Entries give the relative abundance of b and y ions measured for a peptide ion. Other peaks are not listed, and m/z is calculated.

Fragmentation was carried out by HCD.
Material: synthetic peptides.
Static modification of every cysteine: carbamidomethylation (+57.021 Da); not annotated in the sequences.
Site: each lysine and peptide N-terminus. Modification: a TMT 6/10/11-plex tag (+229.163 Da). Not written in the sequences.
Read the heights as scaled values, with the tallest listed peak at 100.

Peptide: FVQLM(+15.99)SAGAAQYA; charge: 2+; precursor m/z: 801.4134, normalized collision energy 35
253.118 34 y2+
377.239 20 b1+
476.307 16 b2+
604.366 90 b3+
717.450 100 b4+
864.485 33 b5+
951.517 20 b6+
1022.554 14 b7+
1079.576 21 b8+
1150.613 17 b9+
1221.650 15 b10+

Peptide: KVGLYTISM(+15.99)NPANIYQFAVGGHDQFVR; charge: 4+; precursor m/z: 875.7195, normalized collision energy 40
175.119 53 y1+
274.187 6 y2+
294.218 4 b1++
372.263 10 b3++
401.204 6 y6++
421.256 6 y3+
428.805 22 b4++
458.225 6 y8++
507.759 6 y9++
510.336 41 b5++
549.314 69 y4+
560.860 100 b6++
587.428 16 b1+
617.402 82 b7++
660.918 82 b8++
664.341 18 y5+
686.497 8 b2+
734.436 43 b9++
743.518 6 b3+
791.457 86 b10++
801.400 10 y6+
839.984 6 b11++
856.602 10 b4+
858.422 18 y7+
915.443 80 y8+
932.524 10 b13++
1014.512 39 y9+
1019.665 18 b5+
1085.549 45 y10+
1120.713 18 b6+
1232.617 41 y11+
1320.829 8 b8+
1360.676 20 y12+
1523.739 20 y13+

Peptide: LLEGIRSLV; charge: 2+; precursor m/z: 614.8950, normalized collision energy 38
118.086 11 y1+
231.170 24 y2+
343.254 100 b1+
456.297 75 b6++
474.303 13 y4+
499.813 44 b7++
556.355 48 b8++
585.381 79 b3+
642.402 84 b4+
644.409 93 y6+
755.486 41 b5+
773.452 40 y7+
886.536 91 y8+

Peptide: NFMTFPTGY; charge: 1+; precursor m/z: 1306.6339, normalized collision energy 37
182.081 3 y1+
239.103 2 y2+
340.150 4 y3+
344.213 66 b1+
437.203 9 y4+
491.282 91 b2+
584.271 2 y5+
622.322 100 b3+
723.370 77 b4+
870.438 14 b5+
1068.539 1 b7+

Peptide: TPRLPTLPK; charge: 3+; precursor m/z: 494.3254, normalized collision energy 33
237.168 20 y2++
292.690 35 b3++
331.218 13 b1+
349.232 10 b4++
376.276 25 y1+
392.760 5 y5++
448.282 10 b6++
449.302 2 y6++
473.328 100 y2+
504.824 14 b7++
553.350 3 b8++
575.879 17 y8++
584.372 3 b3+
586.413 10 y3+
687.460 4 y4+
697.456 2 b4+
784.513 14 y5+
897.597 3 y6+
1008.640 4 b7+

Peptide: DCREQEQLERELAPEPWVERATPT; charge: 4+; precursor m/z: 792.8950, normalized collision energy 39
120.066 2 y1+
217.118 88 y2+
318.166 7 y3+
331.168 11 b3++
345.197 89 b1+
395.689 8 b4++
459.719 11 b5++
505.228 8 b2+
524.240 26 b6++
525.258 18 b10+++
528.777 11 y9++
545.304 20 y5+
568.272 29 b11+++
588.269 28 b7++
605.967 24 b12+++
629.646 32 b13+++
644.811 20 b8++
661.997 22 b14+++
674.347 22 y6+
705.011 100 b15+++
709.333 39 b9++
737.362 46 b16+++
773.415 43 y7+
799.388 17 b17+++
832.411 8 b18+++
851.904 13 b11++
875.425 4 b19+++
876.457 11 y15++
908.446 10 b12++
927.459 9 b20+++
942.128 27 y23+++
943.965 21 b13++
959.495 36 y8+
984.821 4 b22+++
992.491 4 b14++
1047.473 4 b6+
1056.547 79 y9+
1057.013 32 b15++
1185.590 12 y10+
1198.579 4 b17++
1254.622 3 y21++
1282.643 22 y11+
1353.680 4 y12+

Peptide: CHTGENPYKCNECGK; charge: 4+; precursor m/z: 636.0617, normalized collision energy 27
264.134 4 b2++
297.168 4 y3++
314.657 14 b3++
343.168 7 b4++
376.276 5 y1+
390.201 4 b1+
407.689 30 b5++
433.297 26 y2+
464.711 100 b6++
513.237 11 b7++
515.934 16 b9+++
527.260 19 b2+
538.611 60 y9+++
569.278 7 b10+++
576.625 16 y10+++
593.328 32 y3+
594.769 9 b8++
607.292 11 b11+++
628.307 9 b3+
650.306 26 b12+++
672.329 7 y13+++
677.355 37 y7++
703.650 11 b13+++
722.370 9 y4+
758.886 16 y8++
773.398 7 b9++
807.413 81 y9++
814.372 11 b5+
836.413 7 y5+
853.413 5 b10++
864.434 16 y10++
910.435 5 b11++
928.414 21 b6+
957.466 7 y12++
996.444 5 y6+

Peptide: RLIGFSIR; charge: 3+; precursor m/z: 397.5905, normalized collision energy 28
175.119 79 y1+
188.121 2 y3++
193.639 29 b1++
250.181 11 b2++
261.655 8 y4++
288.203 7 y2+
290.166 2 y5++
306.723 6 b3++
335.234 8 b4++
375.235 42 y3+
386.271 2 b1+
408.768 17 b5++
452.284 100 b6++
499.355 2 b2+
508.826 43 b7++
522.303 19 y4+
579.325 60 y5+
692.409 9 y6+
805.493 5 y7+
903.561 8 b6+

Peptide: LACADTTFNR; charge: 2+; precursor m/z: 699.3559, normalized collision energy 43
175.119 100 y1+
289.162 17 y2+
343.254 91 b1+
377.180 1 y6++
414.291 49 b2+
436.230 14 y3+
537.278 10 y4+
574.322 39 b3+
638.326 96 y5+
645.359 20 b4+
753.353 7 y6+
760.386 67 b5+
824.390 8 y7+
861.434 15 b6+
962.481 10 b7+
984.420 9 y8+
1055.458 17 y9+
1109.550 1 b8+

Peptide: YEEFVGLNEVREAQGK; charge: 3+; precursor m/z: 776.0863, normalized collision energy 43
217.152 2 y2++
281.182 1 y3++
376.276 37 y1+
393.234 79 b1+
433.297 85 y2+
459.272 7 y6++
508.806 53 y7++
522.276 70 b2+
561.356 32 y3+
573.327 3 y8++
630.349 3 y9++
632.393 39 y4+
651.319 100 b3+
686.891 2 y10++
715.402 10 y11++
761.435 28 y5+
764.936 5 y12++
783.412 4 b11++
798.387 82 b4+
838.470 9 y13++
897.456 35 b5+
902.991 6 y14++
917.537 2 y6+
947.481 2 b14++
954.477 54 b6+
967.513 6 y15++
975.992 2 b15++
1016.605 7 y7+
1067.561 15 b7+
1145.648 2 y8+
1181.604 7 b8+
1259.691 3 y9+
1310.647 5 b9+
1372.775 3 y10+
1429.796 5 y11+
1528.865 2 y12+

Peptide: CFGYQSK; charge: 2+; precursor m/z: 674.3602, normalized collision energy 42
376.276 48 y1+
390.201 100 b1+
463.308 58 y2+
537.269 29 b2+
591.366 32 y3+
594.291 49 b3+
754.430 18 y4+
757.354 38 b4+
811.451 30 y5+
885.413 25 b5+
958.520 24 y6+
972.445 7 b6+

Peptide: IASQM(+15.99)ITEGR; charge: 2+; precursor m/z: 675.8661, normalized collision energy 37
175.119 34 y1+
232.140 100 y2+
343.254 70 b1+
361.183 14 y3+
414.291 44 b2+
462.231 13 y4+
501.323 26 b3+
575.315 15 y5+
629.382 55 b4+
722.350 2 y6+
776.417 19 b5+
889.501 6 b6+
937.441 5 y8+
990.549 3 b7+
1008.478 11 y9+
1119.592 4 b8+